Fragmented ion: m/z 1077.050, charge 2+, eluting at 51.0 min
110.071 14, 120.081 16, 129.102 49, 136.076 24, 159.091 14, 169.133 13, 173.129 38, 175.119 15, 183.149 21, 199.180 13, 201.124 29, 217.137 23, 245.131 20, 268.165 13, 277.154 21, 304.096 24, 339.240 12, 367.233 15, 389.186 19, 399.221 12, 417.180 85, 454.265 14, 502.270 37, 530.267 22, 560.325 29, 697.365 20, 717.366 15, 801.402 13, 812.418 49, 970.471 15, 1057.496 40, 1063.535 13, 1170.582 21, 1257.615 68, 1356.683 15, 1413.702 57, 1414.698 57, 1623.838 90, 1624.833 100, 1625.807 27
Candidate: LMGDIPIGVSLSSADVFFER, 99%
Molecular formula: C97H153N23O30S | Share of listed intensity explained: 76% | Bonds covered: 11 of 19 | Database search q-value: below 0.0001 | From protein: 4-alpha-glucanotransferase (Amuc_1621, B2ULZ7) | Position in protein: 224-243 | Protein's organism: Akkermansia muciniphila | Order not fixed by the main ion series: L1-M2, G3-D4, P6-I7, S13-D15, V16-E19
Peak labels: 120.081 -> imm. F | 173.129 -> SL-CO internal | 175.119 -> y1 | 201.124 -> SL internal | 217.137 -> a2 | 245.131 -> b2 | 268.165 -> PIG internal | 304.096 -> MGD internal | 367.233 -> PIGV internal | 389.186 -> a4 | 417.180 -> b4 | 454.265 -> PIGVS internal | 502.270 -> a5 | 530.267 -> b5 | 697.365 -> y5 | 812.418 -> y15++ | 970.471 -> y8 | 1057.496 -> y9 | 1170.582 -> y10 | 1257.615 -> y11 | 1356.683 -> y12 | 1413.702 -> y13 | 1414.698 -> y13 13C | 1623.838 -> y15 | 1624.833 -> y15 13C

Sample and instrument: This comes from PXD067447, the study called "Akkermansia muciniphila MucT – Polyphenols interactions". Organism of origin: Akkermansia muciniphila ATCC BAA-835. Sample conditions: strain: MucT (ATCC BAA-835); material: cells; medium: basal medium; treatment: vehicle control; time: 21 h. Digestion protease: trypsin. Note that the data were acquired on Orbitrap Exploris 480 with HCD fragmentation.